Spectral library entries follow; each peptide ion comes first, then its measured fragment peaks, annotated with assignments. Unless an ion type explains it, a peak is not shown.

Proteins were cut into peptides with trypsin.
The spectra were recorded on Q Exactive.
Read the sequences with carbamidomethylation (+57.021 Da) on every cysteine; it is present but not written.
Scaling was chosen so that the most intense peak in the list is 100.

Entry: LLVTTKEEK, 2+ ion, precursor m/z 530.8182
199.181/100 = a2
834.455/60 = y7
735.392/51 = y6
227.176/51 = b2
129.103/46 = y1-H2O
634.342/21 = y5
387.188/21 = y3-H2O
230.151/19 = int(TK)
533.295/16 = y4
185.165/14 = int(LV-CO)
460.242/13 = int(TTKE)
405.199/12 = y3
258.145/11 = y2-H2O
947.546/9 = y8
147.113/9 = y1
276.156/8 = y2
130.087/8 = y1-NH3
212.140/6 = int(TK-H2O)
201.125/5 = int(VT)
173.129/5 = int(VT-CO)
213.161/5 = int(LV)
331.199/5 = int(TTK)
816.441/5 = y7-H2O
515.284/4 = y4-H2O
359.193/4 = y6-H2O++
183.113/3 = int(VT-H2O)
488.237/3 = int(TKEE)
616.332/3 = y5-H2O
185.092/2 = int(TT-H2O)
430.266/1 = int(VTTK)
203.102/1 = int(TT)
465.267/1 = y8-H2O++
313.188/1 = int(TTK-H2O)
Conf.: firm

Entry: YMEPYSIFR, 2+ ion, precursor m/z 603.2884
782.422/100 = y6
267.116/63 = a2
136.076/59 = immonium Y
911.465/28 = y7
175.119/21 = y1
522.303/17 = y4
685.365/14 = y5
295.111/11 = b2
893.444/11 = y7-H2O
120.081/10 = immonium F
305.161/8 = y2-NH3
348.155/8 = int(PYS)
233.129/8 = int(PY-CO)
322.188/6 = y2
261.091/6 = int(ME)
102.056/6 = immonium E
158.093/6 = y1-NH3
1042.500/5 = y8
330.146/5 = int(PYS-H2O)
104.053/5 = immonium M
261.123/4 = int(PY)
765.395/4 = y6-NH3
435.272/3 = y3
233.095/3 = int(ME-CO)
201.124/3 = int(SI)
251.104/2 = int(YS)
173.129/2 = int(SI-CO)
112.087/2 = immonium R-NH3
Conf.: firm

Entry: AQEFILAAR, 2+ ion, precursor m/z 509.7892
819.472/100 = y7
200.103/52 = b2
690.430/51 = y6
120.081/45 = immonium F
183.077/44 = b2-NH3
543.363/38 = y5
430.278/36 = y4
175.119/34 = y1
317.192/18 = y3
277.118/17 = int(EF)
930.500/13 = y8-NH3
329.146/12 = b3
390.201/11 = int(EFI)
229.130/11 = y2-NH3
300.166/10 = y3-NH3
158.093/9 = y1-NH3
261.159/8 = int(FI)
233.166/8 = int(FI-CO)
246.157/6 = y2
102.056/5 = immonium E
249.123/5 = int(EF-CO)
312.120/4 = b3-NH3
185.128/4 = int(LA)
101.072/4 = immonium Q
112.089/4 = immonium R-NH3
413.252/4 = y4-NH3
258.110/4 = int(QE)
801.463/4 = y7-H2O
465.264/3 = y8-H2O++
445.280/3 = int(FILA)
227.176/3 = int(IL)
172.110/2 = a2
240.098/2 = int(QE-H2O)
Conf.: firm